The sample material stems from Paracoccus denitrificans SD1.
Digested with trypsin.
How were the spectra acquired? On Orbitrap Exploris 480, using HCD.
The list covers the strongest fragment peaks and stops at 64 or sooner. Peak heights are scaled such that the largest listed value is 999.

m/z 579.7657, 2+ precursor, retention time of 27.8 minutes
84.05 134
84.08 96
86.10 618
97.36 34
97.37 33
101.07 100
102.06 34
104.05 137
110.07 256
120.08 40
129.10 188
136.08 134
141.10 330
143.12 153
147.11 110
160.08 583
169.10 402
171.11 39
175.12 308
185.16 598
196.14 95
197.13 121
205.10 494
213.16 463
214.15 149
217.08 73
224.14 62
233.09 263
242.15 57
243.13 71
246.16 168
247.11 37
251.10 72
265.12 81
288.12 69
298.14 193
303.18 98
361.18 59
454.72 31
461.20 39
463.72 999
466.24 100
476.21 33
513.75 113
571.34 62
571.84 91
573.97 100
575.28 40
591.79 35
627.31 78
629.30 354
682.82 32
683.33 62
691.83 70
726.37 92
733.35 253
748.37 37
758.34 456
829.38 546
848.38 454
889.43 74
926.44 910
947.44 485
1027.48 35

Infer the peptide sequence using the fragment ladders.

Precursor record: m/z 579.7657 | charge 2+ | neutral mass 1157.517 Da.

Reading the y ions from the C-terminus, with water plus a proton (19.018) as the start:
y1 175.12: +156.10 = R
y2 303.18: +128.06 = Q
y3 466.24: +163.06 = Y
y4 629.30: +163.06 = Y
y5 758.34: +129.04 = E
y6 829.38: +71.04 = A
y7 926.44: +97.06 = P
y8 1027.48: +101.04 = T
From the last y ion to the whole peptide (MH+): 131.04 = M

The peptide in the match is MTPAEYYQR, at 1157.518 Da by calculation.

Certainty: confident
Fragment matches:
  84.05 Imm-E-H2O
  101.07 Imm-Q
  102.06 Imm-E
  104.05 Imm-M
  136.08 Imm-Y
  175.12 y1+
  205.10 a2+
  233.09 b2+
  298.14 internal PAE
  303.18 y2+
  454.72 y7-H2O++
  461.20 internal PAEY
  463.72 y7++
  466.24 y3+
  629.30 y4+
  758.34 y5+
  829.38 y6+
  926.44 y7+
  1027.48 y8+